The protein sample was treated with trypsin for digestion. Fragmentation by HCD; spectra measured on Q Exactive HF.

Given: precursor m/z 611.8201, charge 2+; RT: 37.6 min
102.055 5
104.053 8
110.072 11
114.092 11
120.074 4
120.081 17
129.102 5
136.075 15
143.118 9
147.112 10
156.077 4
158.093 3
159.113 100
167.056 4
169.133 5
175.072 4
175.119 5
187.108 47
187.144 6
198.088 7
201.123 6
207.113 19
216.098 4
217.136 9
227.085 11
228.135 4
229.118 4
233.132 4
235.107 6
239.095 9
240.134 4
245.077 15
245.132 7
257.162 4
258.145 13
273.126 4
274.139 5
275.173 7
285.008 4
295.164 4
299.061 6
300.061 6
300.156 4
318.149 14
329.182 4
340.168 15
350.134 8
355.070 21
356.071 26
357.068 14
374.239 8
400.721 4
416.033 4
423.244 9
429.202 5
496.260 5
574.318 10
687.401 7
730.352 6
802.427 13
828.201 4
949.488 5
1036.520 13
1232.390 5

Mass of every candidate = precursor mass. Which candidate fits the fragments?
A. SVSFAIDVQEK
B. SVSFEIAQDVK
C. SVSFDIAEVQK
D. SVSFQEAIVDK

SVSFDIAEVQK (C). The matched b and y ions number 6 for A, 6 for B, 10 for C and 6 for D.

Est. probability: 99%
What each peak is:
102.055 → imm E
120.081 → imm F
129.102 → y1-H2O
147.112 → y1
159.113 → a2
187.108 → b2
201.123 → internal DI-CO
207.113 → internal SF-CO
228.135 → internal VQ
229.118 → internal DI
235.107 → internal SF
257.162 → y2-H2O
258.145 → y2-NH3
274.139 → b3
275.173 → y2
300.156 → internal DIA
350.134 → internal SFD
374.239 → y3
574.318 → y5
687.401 → y6
802.427 → y7
949.488 → y8
1036.520 → y9